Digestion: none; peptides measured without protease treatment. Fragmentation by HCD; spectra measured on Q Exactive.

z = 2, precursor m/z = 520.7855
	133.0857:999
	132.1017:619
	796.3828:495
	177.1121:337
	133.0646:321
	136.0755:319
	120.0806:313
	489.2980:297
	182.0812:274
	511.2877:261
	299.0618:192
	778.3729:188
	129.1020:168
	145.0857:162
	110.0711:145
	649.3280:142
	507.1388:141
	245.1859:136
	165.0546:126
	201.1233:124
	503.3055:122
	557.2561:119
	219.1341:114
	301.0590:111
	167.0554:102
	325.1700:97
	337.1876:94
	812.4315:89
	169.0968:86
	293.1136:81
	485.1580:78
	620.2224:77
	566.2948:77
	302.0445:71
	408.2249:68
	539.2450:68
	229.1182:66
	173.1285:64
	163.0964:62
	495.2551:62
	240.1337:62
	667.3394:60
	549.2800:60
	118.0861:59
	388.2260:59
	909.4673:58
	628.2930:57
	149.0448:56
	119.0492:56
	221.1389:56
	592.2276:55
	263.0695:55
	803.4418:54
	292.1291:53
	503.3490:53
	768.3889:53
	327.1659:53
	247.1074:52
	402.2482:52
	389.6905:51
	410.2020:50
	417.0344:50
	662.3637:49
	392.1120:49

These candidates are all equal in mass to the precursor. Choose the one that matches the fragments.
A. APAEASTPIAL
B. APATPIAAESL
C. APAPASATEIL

Candidate C, APAPASATEIL.

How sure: 0.99
Ions assigned: 132.1017 [y1 +L], 245.1859 [y2 +I], 169.0968 [b2 +AP], 240.1337 [b3 +A], 337.1876 [b4 +P], 408.2249 [b5 +A], 495.2551 [b6 +S], 566.2948 [b7 +A], 667.3394 [b8 +T], 796.3828 [b9 +E], 909.4673 [b10 +I], 649.3280 [b8-H2O], 778.3729 [b9-H2O], 768.3889 [a9], 327.1659 [internal-APAS], 557.2561 [internal-PASATE]